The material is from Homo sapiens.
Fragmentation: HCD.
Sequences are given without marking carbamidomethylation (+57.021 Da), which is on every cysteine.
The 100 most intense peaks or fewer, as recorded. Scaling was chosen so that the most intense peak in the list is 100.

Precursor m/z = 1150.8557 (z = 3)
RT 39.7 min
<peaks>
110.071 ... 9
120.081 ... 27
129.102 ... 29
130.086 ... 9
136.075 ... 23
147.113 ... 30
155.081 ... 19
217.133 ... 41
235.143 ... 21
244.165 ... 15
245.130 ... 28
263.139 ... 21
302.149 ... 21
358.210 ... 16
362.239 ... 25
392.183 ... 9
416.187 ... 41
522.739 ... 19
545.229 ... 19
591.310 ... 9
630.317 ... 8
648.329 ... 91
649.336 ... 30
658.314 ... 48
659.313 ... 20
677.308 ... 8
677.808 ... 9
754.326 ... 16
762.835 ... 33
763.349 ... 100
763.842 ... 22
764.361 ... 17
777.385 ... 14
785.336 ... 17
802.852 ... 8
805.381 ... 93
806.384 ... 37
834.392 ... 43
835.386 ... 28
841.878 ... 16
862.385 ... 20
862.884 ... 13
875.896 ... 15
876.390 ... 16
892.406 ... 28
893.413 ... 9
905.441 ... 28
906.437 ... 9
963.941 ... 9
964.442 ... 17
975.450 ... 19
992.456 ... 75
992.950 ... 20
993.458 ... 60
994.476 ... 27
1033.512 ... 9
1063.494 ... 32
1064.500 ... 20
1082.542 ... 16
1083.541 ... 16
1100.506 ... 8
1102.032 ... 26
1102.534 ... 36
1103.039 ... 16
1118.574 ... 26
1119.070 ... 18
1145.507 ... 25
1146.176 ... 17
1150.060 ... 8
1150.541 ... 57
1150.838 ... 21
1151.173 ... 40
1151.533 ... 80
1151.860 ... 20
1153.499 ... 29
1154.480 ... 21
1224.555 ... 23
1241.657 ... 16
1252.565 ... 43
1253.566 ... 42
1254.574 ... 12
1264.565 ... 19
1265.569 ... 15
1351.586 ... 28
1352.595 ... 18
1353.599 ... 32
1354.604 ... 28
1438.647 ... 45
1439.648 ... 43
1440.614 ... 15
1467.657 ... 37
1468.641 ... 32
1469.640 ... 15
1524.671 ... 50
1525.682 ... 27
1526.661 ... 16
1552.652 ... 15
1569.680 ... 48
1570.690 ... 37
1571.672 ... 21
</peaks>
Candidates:
- RGSDELFSTCVTNGPFIMSSNSASAAN[+0.9840]GNDSKK: 99%
Modified residues: deamidation on N27
Chemical formula: C141H224N42O55S2
Mass error: -0.3 ppm
Intensity explained: 68%
Bonds covered: 24 of 32
Organism: Homo sapiens
Precursor neutral mass: 3449.545 Da
Residues the ladder does not order: R1-D4, T9-C10, P15-F16, N21-S22, N29-D30, S31-K32
Interpreted peaks:
| m/z | ion |
|---|---|
| 120.081 | imm(F) |
| 129.102 | y1-H2O |
| 130.086 | y1-NH3 |
| 147.113 | y1 |
| 155.081 | int GP |
| 217.133 | int PF-CO |
| 245.130 | int PF |
| 302.149 | int GPF |
| 358.210 | int PFI |
| 362.239 | y3 |
| 416.187 | b4 |
| 545.229 | b5 |
| 591.310 | y5 |
| 630.317 | y6-H2O |
| 648.329 | y6 |
| 649.336 | y6+i |
| 658.314 | b6 |
| 659.313 | b6+i |
| 677.308 | b12^2 |
| 677.808 | b12^2+i |
| 754.326 | b14-NH3^2 |
| 762.835 | b14^2 |
| 763.349 | y7 |
| 777.385 | a7 |
| 785.336 | y16^2 |
| 802.852 | b15-NH3^2 |
| 805.381 | b7 |
| 806.384 | b7+i |
| 834.392 | y8 |
| 841.878 | y17^2 |
| 875.896 | b16-H2O^2 |
| 876.390 | b16-H2O^2+i |
| 892.406 | b8 |
| 893.413 | b8+i |
| 905.441 | y9 |
| 906.437 | y9+i |
| 963.941 | y19^2 |
| 964.442 | y19^2+i |
| 975.450 | b9-H2O |
| 992.456 | y10 |
| 993.458 | y10+i |
| 1063.494 | y11 |
| 1064.500 | y11+i |
| 1153.499 | b10 |
| 1252.565 | b11 |
| 1253.566 | b11+i |
| 1254.574 | b11+2i |
| 1264.565 | y13 |
| 1265.569 | y13+i |
| 1351.586 | y14 |
| 1352.595 | y14+i |
| 1353.599 | b12 |
| 1354.604 | b12+i |
| 1438.647 | y15 |
| 1439.648 | a13 |
| 1467.657 | b13 |
| 1524.671 | b14 |
| 1525.682 | b14+i |
| 1552.652 | y16-NH3 |
| 1569.680 | y16 |
| 1570.690 | y16+i |